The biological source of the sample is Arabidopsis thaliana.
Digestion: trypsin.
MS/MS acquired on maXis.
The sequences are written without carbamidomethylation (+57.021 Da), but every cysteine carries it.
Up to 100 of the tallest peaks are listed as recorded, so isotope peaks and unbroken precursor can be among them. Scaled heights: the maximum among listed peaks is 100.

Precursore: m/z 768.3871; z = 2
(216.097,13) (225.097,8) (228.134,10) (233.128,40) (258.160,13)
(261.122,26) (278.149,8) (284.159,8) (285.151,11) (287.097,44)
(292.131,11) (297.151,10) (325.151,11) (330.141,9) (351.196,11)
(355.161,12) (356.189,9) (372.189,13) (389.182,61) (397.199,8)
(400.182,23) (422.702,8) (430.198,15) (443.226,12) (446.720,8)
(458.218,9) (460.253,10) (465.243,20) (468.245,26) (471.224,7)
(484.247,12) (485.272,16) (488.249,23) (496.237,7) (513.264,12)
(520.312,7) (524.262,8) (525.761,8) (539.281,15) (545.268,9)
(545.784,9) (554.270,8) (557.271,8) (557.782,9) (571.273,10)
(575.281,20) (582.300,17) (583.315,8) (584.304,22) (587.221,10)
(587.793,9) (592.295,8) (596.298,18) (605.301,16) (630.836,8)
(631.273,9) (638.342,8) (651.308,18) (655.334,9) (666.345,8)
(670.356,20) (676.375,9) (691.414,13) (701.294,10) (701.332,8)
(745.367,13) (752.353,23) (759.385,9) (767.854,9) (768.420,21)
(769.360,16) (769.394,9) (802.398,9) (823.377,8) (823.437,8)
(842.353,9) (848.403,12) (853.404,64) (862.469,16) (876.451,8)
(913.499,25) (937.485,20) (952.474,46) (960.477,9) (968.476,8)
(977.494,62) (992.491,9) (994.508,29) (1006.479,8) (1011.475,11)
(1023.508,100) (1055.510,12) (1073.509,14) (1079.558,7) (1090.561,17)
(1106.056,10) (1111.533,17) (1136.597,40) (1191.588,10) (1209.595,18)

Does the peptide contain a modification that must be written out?
No, none.

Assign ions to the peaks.
1023.508 y10 | 853.404 y8 | 952.474 y9 | 287.097 b3 | 1136.597 y11 | 752.353 y7 | 400.182 b4 | 584.304 b6 | 465.243 y4 | 651.308 y6 | 485.272 a5 | 372.189 a4 | 513.264 b5 | 351.196 y3 | 759.385 precursor-18^2 | 1006.479 y10-17 | 666.345 b7-17 | 496.237 b5-17

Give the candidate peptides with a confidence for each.
DGNLLAVTTADNGFK [firm, 99%]
Likely co-fragmented peptide: IITHPNFNGNTLDNDIM[Oxidation]LIK/3 at m/z 767.06, with 520.312 y4 | 676.375 b6 | 862.469 y7 | 937.485 b8 | 977.494 y8 | 994.508 b9 | 1209.595 b11